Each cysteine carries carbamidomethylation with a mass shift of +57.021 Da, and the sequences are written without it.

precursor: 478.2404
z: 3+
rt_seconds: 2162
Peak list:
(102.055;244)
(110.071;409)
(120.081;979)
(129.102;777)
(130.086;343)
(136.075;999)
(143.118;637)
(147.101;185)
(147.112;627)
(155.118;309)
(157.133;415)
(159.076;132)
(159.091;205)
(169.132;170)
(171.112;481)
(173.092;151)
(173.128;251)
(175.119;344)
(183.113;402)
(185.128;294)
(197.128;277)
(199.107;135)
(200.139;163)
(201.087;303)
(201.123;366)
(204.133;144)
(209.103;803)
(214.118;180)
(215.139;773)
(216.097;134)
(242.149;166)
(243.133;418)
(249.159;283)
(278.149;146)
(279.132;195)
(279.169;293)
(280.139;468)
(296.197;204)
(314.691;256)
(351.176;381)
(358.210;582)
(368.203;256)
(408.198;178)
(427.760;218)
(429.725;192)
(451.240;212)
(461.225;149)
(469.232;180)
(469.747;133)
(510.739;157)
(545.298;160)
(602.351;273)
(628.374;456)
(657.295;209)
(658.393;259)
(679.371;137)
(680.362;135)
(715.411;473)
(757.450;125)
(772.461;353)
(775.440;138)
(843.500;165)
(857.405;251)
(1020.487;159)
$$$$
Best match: VAELYSIHNSGDK, probability 90%
PTMs: none | Molecular formula: C62H97N17O22 | Calculated mass: 1431.6994 Da | Share of listed intensity explained: 26% | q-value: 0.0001 | Source protein: Cytospin-A (SPECC1L, Q69YQ0) | Residues: 590-602 | Species: Homo sapiens | Precursor neutral mass: 1431.699 Da
Annotation: 102.06 = imm. E, 110.07 = imm. H, 129.10 = y1-H2O, 130.09 = y1-NH3, 136.08 = imm. Y, 143.12 = a2, 147.11 = y1, 171.11 = b2, 510.74 = y9++, 657.30 = y6, 857.41 = y8

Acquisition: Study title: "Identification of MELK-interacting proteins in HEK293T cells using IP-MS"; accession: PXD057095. Taxonomy: Homo sapiens. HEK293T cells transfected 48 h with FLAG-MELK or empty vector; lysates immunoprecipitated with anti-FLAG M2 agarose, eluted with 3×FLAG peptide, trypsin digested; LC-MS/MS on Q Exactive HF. The sample: strain: HEK293T; material: cell lysate; extract: anti-FLAG immunoprecipitate, 3×FLAG peptide eluate; time: 48 h after transfection. Protein cleavage by trypsin. MS/MS on Q Exactive HF, fragmentation by HCD.